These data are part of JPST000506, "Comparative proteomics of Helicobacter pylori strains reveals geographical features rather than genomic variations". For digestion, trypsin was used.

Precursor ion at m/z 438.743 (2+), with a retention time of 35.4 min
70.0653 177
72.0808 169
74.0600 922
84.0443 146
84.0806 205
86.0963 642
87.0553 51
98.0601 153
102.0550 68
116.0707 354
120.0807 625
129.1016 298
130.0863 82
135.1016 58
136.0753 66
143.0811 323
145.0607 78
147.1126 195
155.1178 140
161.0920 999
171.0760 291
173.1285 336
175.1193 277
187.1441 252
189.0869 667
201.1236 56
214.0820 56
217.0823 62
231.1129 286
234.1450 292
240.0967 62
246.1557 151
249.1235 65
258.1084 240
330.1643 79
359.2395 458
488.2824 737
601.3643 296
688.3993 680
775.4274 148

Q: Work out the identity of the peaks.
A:
74.0600  a1
84.0443  E-H2O immonium
86.0963  L/I immonium
102.0550  E immonium
161.0920  a2
171.0760  b2-H2O
173.1285  int SL-CO
175.1193  y1
189.0869  b2
201.1236  int SL
246.1557  y2
258.1084  b3-H2O
330.1643  int SLE
359.2395  y3
488.2824  y4
601.3643  y5
688.3993  y6
775.4274  y7

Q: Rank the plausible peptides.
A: TSSLEIAR
Assignment confidence: confident

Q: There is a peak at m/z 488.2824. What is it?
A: m/z 488.2824, ion y4, the last 4 residues (EIAR), charge 1+.

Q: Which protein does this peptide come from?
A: NADH-quinone oxidoreductase subunit M (DB721_06670, A0A7Z6SQV9, Helicobacter pylori), residues 354 to 361; number of other genes with the same peptide: 10.

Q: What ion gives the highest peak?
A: m/z 161.0920 is identified as a2, representing the first 2 residues (TS), charge 1+, minus CO.

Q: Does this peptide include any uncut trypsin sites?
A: The peptide contains none.